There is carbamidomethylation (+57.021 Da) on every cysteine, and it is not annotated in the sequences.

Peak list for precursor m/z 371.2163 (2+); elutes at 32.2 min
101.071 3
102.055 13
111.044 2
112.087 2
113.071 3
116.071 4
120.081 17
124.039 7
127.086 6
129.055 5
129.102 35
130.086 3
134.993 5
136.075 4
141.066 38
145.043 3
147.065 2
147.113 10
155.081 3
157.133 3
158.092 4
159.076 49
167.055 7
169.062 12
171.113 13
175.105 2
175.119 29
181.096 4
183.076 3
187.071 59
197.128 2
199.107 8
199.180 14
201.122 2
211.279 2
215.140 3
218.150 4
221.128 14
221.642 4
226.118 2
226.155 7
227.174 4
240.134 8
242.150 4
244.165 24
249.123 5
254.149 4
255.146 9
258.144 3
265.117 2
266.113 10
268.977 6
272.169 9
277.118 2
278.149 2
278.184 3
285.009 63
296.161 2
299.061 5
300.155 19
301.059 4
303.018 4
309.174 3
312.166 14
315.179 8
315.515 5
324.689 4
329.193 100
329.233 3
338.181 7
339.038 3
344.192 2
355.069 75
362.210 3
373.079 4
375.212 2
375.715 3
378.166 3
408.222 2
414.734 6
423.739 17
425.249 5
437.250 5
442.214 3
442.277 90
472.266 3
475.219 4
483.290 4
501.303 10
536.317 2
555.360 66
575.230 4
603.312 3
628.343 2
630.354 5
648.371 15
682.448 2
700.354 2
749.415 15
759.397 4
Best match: GEILGPR - tentative, 50%; or GELLGPR - tentative, 50%
The I/L forms fit the peaks equally well.
Measured neutral mass: 740.418 Da
Interpreted peaks for the first candidate: 329.193 (y3) | 442.277 (y4) | 555.360 (y5) | 187.071 (b2) | 159.076 (a2) | 175.119 (y1) | 300.155 (b3) | 312.166 (y3-NH3) | 199.180 (int. IL-CO) | 171.113 (int. LG) | 102.055 (E immonium) | 169.062 (b2-H2O) | 272.169 (y2) | 255.146 (y2-NH3) | 127.086 (int. GP-CO) | 425.249 (y4-NH3) | 227.174 (int. IL) | 221.642 (y4++) | 158.092 (y1-NH3) | 362.210 (precursor-H2O++) | 155.081 (int. GP) | 278.184 (y5++) | 112.087 (R-NH3 immonium)

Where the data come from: The sample comes from Marchantia polymorpha. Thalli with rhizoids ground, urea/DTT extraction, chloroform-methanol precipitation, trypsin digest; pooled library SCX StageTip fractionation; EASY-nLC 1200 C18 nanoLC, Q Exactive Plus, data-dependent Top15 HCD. Conditions of this sample: run type: fraction series; material: thallus with rhizoids; pooled conditions: Tak-1, Tak-2, Mpfer-1, Mpmri-1; extract: strong cation exchange fractionation; fraction: SCX fraction 7. Proteins were cut into peptides with trypsin. How were the spectra acquired? On Q Exactive Plus, using HCD.